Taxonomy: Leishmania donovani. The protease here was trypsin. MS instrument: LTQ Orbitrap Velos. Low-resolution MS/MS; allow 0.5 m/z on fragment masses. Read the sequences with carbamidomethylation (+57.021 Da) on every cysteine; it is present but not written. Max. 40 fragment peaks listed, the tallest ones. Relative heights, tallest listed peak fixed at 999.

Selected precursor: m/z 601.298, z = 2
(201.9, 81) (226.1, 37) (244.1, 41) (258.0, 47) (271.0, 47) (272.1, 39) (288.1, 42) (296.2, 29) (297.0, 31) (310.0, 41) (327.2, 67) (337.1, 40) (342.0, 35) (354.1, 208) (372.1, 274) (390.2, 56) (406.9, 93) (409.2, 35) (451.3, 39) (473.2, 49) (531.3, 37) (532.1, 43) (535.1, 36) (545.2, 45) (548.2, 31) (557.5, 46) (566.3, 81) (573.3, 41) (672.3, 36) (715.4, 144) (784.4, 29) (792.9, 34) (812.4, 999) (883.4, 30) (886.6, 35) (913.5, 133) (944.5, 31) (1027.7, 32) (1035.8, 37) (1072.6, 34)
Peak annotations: 531.3 [y(4)+], 715.4 [y(6)+ +PS], 812.4 [y(7)+ +P], 406.9 [y(7)++], 913.5 [y(8)+ +T], 201.9 [b(2)+ +SN], 390.2 [b(4)+ +ST], 271.0 [b(3)-H2O+], 372.1 [b(4)-H2O+], 566.3 [b(6)-H2O+]
Assignment: SNSTPPSQEVR
P(correct): 99%
Mods: none | Molecular formula: C48H80N16O20 | Theoretical neutral mass: 1200.5735 Da | Cleavages seen: 5 of 10 | Source protein: Hypothetical_protein (CGC20_25910, A0A3S7X286) | Protein's organism: Leishmania donovani | Observed mass: 1200.581 Da